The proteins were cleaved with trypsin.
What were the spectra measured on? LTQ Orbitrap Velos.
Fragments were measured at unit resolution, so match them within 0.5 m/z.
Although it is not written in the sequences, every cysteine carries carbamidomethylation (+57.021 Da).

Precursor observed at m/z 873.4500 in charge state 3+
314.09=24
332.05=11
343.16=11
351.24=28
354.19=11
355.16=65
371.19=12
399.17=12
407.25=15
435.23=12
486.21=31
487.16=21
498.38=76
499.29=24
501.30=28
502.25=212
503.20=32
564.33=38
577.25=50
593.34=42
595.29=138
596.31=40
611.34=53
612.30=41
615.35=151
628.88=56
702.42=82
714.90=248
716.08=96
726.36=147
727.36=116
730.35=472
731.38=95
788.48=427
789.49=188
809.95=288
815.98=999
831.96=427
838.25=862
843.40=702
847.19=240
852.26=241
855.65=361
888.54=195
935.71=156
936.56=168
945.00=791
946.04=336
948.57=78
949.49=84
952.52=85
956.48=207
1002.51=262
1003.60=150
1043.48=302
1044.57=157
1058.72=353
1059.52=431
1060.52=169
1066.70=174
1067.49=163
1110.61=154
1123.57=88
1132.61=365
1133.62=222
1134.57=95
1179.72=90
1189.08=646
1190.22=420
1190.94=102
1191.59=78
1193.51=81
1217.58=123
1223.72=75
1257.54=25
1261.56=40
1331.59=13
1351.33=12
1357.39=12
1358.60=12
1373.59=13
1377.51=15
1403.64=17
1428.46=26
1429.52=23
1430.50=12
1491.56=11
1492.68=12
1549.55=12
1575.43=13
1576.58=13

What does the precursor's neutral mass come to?
It is 2617.328 Da, since (m/z − 1.00728) × 3 gives that value.

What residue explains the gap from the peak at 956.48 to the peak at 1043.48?
Observed difference: 87.00. Matching residue: serine (S). Residue mass: 87.03.

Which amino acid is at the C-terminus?
Arginine [R].

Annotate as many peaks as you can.
815.98 (y22+++); 838.25 (y15++); 945.00 (b18++); 843.40 (y7+); 1189.08 (b22++); 730.35 (y6+); 1059.52 (b20++); 788.48 (b15++); 831.96 (b16++); 1132.61 (b21++); 1043.48 (y9+); 1002.51 (b19++); 714.90 (b14++); 502.25 (y4+); 956.48 (y8+); 888.54 (b17++); 1044.57 (y9+ isotope); 935.71 (y17++); 1110.61 (y20++); 615.35 (y5+); 1217.58 (b23++); 731.38 (y6+ isotope); 1123.57 (b21-H2O++); 1223.72 (y22++); 355.16 (y3+); 1261.56 (y11+); 564.33 (b11++); 503.20 (y4+ isotope); 486.21 (b5+); 1428.46 (b14+); 1429.52 (b14+ isotope)

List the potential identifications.
GDPESPR(+10)PPALDDAFSILDLFLGR(+10) [near certain, 99%]

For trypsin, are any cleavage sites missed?
There are none.